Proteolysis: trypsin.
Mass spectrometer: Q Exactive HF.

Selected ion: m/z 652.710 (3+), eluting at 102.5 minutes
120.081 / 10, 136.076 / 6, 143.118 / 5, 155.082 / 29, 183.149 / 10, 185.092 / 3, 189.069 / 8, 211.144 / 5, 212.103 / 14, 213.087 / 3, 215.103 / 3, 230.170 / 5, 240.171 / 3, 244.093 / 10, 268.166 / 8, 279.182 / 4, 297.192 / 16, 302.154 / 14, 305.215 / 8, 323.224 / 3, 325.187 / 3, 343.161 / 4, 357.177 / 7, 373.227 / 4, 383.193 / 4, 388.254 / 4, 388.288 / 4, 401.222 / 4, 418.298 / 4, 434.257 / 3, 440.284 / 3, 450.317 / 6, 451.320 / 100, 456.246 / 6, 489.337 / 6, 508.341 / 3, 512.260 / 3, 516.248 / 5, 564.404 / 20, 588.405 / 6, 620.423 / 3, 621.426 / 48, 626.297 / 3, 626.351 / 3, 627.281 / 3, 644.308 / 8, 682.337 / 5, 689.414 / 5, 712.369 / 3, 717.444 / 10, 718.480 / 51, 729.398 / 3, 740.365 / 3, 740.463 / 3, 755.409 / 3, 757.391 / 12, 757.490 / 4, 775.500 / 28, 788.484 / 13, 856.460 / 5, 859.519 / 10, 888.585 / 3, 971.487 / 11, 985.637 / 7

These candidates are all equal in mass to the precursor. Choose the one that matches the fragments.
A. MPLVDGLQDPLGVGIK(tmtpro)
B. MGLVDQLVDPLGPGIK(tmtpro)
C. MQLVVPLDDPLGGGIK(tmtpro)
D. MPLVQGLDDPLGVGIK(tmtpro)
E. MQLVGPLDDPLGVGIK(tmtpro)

MGLVDQLVDPLGPGIK(tmtpro), labeled B. Tally of matched b and y ions: 3 for A, 16 for B, 3 for C, 3 for D and 3 for E.

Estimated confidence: 99%
Ion assignments: 451.32: y(1), 564.40: y(2), 621.43: y(3), 718.48: y(4), 775.50: y(5), 388.25: y(5)(2+), 888.59: y(6), 985.64: y(7), 189.07: b(2), 302.15: b(3), 401.22: b(4), 516.25: b(5), 644.31: b(6), 757.39: b(7), 856.46: b(8), 971.49: b(9), 626.30: b(6)-H2O, 627.28: b(6)-NH3, 740.37: b(7)-NH3, 373.23: a(4), 729.40: a(7), 155.08: internal-GP, 183.15: internal-PL-CO, 185.09: internal-DP-CO, 211.14: internal-PL, 212.10: internal-GPG, 213.09: internal-DP, 215.10: internal-VD, 244.09: internal-DQ, 268.17: internal-PLG, 325.19: internal-LGPG, 343.16: internal-VDQ, 357.18: internal-DQL, 383.19: internal-DPLG, 456.25: internal-LVDQ, 305.22: whole tag